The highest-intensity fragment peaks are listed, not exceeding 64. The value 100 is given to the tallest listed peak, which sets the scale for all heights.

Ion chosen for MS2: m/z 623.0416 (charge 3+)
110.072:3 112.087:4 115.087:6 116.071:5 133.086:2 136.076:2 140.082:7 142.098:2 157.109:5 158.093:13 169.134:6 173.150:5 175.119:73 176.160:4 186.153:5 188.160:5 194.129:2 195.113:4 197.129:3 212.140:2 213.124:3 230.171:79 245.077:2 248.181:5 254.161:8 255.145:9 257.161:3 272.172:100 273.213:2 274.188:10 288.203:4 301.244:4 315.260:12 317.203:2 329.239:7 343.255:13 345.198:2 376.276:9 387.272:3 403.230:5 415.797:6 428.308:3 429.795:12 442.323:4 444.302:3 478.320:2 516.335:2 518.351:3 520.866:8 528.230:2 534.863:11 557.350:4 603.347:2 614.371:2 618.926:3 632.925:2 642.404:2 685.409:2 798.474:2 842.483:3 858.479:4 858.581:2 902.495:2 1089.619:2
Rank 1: [TMT6plex]-ITGK[TMT6plex]PLPVSEDPR, near certain
Molecular formula: C78[13C]8H145N19[15N]2O24 | Precursor mass error: +2.6 ppm | Explained intensity: 70% | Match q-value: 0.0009 | Measured neutral mass: 1866.103 Da
Fragment ions: immonium R-NH3 112.09 | y1-H2O 157.11 | y1-NH3 158.09 | PV-CO internal 169.13 | y1 175.12 | PV internal 197.13 | whole tag 230.17 | ED internal 245.08 | y2-H2O 254.16 | y2-NH3 255.15 | y2 272.17 | a1 315.26 | b1 343.26 | b4^2 429.80 | b2 444.30 | b5^2 478.32 | TGK[TMT6plex] internal 516.34 | PVSED internal 528.23 | b6^2 534.86 | b8^2 632.93 | b11^2 798.47 | b4 858.58
Likely interfering peptide: [TMT6plex]-IVAESEIVR (2+, m/z 622.88): y2 274.19 | y3 387.27 | b2 442.32 | y5 603.35 | b4 642.40 | b6 858.48 | y8 902.50

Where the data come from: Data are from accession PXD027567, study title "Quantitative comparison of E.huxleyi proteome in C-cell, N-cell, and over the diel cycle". The sample was prepared from Emiliania huxleyi. Digestion: trypsin. Instrument: Q Exactive HF (fragmentation by HCD).